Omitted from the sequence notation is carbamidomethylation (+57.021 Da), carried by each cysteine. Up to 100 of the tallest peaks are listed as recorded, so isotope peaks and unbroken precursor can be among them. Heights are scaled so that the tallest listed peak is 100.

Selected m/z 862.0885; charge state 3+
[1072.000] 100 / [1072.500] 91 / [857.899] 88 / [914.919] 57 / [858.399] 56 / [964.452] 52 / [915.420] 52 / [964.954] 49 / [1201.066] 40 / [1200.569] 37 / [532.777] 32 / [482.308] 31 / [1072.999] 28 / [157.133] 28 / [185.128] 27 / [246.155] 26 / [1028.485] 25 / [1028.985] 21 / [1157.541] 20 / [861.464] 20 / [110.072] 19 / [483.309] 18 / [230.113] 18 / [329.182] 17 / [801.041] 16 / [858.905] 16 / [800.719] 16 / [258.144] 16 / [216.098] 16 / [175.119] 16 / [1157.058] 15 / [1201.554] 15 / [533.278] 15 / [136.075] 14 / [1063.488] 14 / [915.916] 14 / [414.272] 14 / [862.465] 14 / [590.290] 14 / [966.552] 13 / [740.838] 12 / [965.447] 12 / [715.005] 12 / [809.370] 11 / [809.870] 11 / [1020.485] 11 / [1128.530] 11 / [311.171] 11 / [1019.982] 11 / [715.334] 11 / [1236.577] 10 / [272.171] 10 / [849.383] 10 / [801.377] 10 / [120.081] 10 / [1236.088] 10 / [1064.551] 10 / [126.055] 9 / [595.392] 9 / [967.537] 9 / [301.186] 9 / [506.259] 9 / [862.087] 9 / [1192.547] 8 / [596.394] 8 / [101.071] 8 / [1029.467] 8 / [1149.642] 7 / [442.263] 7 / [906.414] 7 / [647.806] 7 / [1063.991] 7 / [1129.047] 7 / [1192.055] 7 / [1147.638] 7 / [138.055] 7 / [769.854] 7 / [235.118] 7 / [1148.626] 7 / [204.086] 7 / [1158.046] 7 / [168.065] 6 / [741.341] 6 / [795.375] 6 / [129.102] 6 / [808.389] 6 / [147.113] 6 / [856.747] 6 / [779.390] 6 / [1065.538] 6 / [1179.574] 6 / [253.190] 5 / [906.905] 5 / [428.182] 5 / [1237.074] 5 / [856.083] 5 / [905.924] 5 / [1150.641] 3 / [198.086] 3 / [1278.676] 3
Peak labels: 175.119 [y1 +R] | 246.155 [y2 +A] | 1064.551 [y8] | 532.777 [y8^2] | 1179.574 [y9 +D] | 590.290 [y9^2] | 647.806 [y10^2 +D] | 740.838 [y11^2 +W] | 809.370 [y12^2 +H] | 857.899 [y13^2 +P] | 914.919 [y14^2 +N] | 964.452 [y15^2 +V] | 1028.485 [y16^2 +Q] | 1072.000 [y17^2 +S] | 1157.058 [y19^2 +GL] | 1200.569 [y20^2 +S] | 800.719 [y20^3] | 1236.088 [y21^2 +A] | 185.128 [b2 +LA] | 329.182 [b4 +SG] | 442.263 [b5 +L] | 849.383 [y13-NH3^2] | 905.924 [y14-H2O^2] | 906.414 [y14-NH3^2] | 1063.488 [y17-NH3^2] | 1192.055 [y20-NH3^2] | 311.171 [b4-H2O] | 157.133 [a2] | 301.186 [a4] | 414.272 [a5] | 856.083 [parent-H2O^3] | 862.087 [parent^3] | 198.086 [int SQ-H2O] | 216.098 [int SQ] | 235.118 [int PH] | 258.144 [int SGL] | 101.071 [Imm-Q] | 110.072 [Imm-H] | 136.075 [Imm-Y] | 533.278 [y8^2 13C] | 741.341 [y11^2 13C] | 809.870 [y12^2 13C] | 858.399 [y13^2 13C] | 858.905 [y13^2 13C2] | 915.420 [y14^2 13C] | 915.916 [y14^2 13C2] | 964.954 [y15^2 13C] | 1028.985 [y16^2 13C] | 1063.991 [y17-NH3^2 13C] | 1072.500 [y17^2 13C] | 1072.999 [y17^2 13C2] | 1192.547 [y20-NH3^2 13C] | 1201.066 [y20^2 13C]
Peptide matches: {"LASGLSQVNPHWDDERLYQEAR": "99%"}
Molecular formula: C112H170N34O37
Calculated monoisotopic mass: 2583.2466 Da
Precursor error: -1.1 ppm
Intensity explained: 73%
Cleavages seen: 16 of 21
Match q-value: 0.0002

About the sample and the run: Species sampled: Aedes aegypti aegypti. Cleavage enzyme: trypsin. Recorded on Q Exactive Plus.